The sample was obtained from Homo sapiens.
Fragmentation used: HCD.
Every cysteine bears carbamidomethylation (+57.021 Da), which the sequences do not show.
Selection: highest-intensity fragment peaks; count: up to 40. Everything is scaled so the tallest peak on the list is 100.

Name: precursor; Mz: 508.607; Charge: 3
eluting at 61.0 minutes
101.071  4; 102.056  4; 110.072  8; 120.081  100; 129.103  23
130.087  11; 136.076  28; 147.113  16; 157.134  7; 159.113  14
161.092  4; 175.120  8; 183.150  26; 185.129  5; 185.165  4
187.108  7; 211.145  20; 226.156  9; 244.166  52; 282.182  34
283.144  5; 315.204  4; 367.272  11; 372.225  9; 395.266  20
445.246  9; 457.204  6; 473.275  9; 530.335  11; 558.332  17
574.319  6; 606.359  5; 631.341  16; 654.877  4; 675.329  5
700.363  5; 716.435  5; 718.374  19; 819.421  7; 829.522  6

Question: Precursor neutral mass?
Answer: 1522.799 Da; that is (m/z − 1.00728) times 3.

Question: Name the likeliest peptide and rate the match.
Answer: PLAIYFTSGTTGAPK (confidence 99%)

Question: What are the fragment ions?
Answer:
* 147.11 = y1
* 244.17 = y2
* 315.20 = y3
* 372.23 = y4
* 473.28 = y5
* 574.32 = y6
* 631.34 = y7
* 718.37 = y8
* 819.42 = y9
* 211.15 = b2
* 282.18 = b3
* 395.27 = b4
* 558.33 = b5
* 129.10 = y1-H2O
* 130.09 = y1-NH3
* 226.16 = y2-H2O
* 700.36 = y8-H2O
* 183.15 = a2
* 367.27 = a4
* 530.34 = a5
* 157.13 = int LA-CO
* 185.13 = int LA
* 120.08 = imm F
* 136.08 = imm Y